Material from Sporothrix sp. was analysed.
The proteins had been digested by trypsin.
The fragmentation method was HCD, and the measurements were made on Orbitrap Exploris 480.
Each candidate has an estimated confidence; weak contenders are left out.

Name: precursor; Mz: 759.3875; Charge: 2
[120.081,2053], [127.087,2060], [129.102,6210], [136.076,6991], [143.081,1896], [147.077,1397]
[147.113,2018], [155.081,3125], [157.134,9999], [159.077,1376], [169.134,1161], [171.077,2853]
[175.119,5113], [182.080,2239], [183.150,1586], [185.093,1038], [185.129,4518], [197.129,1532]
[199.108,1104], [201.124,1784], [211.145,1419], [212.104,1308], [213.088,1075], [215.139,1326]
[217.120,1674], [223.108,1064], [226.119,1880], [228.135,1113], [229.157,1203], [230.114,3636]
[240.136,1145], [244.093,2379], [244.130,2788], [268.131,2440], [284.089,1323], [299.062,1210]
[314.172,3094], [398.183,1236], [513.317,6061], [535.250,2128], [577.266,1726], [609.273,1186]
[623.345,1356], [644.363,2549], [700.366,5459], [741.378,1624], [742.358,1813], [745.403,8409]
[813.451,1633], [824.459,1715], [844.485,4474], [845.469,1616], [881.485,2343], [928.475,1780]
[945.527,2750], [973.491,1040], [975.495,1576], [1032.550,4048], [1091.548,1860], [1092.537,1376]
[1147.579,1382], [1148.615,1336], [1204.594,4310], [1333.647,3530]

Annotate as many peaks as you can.
m/z 175.119: y1
m/z 513.317: y4
m/z 644.363: y5
m/z 745.403: y6
m/z 945.527: y8
m/z 1032.550: y9
m/z 1147.579: y10
m/z 1204.594: y11
m/z 1333.647: y12
m/z 185.129: b2
m/z 314.172: b3
m/z 157.134: a2

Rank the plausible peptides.
1. AIEGDSTVTMPIQR | 99%